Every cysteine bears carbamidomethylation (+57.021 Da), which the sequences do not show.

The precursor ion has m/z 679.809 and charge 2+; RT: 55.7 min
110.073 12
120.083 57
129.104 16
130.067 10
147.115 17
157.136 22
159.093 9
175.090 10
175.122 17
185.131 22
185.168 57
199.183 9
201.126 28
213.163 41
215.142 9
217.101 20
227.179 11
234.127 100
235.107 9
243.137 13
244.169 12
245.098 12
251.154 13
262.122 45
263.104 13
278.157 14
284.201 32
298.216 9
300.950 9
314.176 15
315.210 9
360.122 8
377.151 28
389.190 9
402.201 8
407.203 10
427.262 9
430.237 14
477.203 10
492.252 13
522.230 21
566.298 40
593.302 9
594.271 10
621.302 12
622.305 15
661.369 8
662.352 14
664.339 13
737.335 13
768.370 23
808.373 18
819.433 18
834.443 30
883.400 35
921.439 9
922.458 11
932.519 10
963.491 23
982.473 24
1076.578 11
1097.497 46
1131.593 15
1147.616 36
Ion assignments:
147.115 y1
278.157 y2
407.203 y3
522.230 y4
621.302 y5
768.370 y6
883.400 y7
982.473 y8
1097.497 y9
262.122 b2
377.151 b3
129.104 y1-H2O
389.190 y3-H2O
245.098 b2-NH3
360.122 b3-NH3
234.127 a2
477.203 FDVD internal
120.083 F immonium
Possible sequences:
1. NFDVDFVDEMK	very high, 99%
Formula: C60H87N13O21S; Share of listed intensity explained: 39%; Cleavages seen: 9 of 10; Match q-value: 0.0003; Species: Brochothrix thermosphacta; Order taken from the database: N1-F2
Likely interfering peptide: AILELGGVADVSSK (2+, m/z 679.89): b2 185.131, b3 298.216, b4 427.262, y9 819.433, y10 932.519

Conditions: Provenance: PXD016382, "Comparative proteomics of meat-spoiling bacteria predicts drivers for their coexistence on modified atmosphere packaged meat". Recorded for this sample: material: bacterial cells; medium: meat simulation medium; time: exponential growth phase. Digestion was done with trypsin. Tandem mass spectra were obtained on Q Exactive HF-X by means of HCD fragmentation.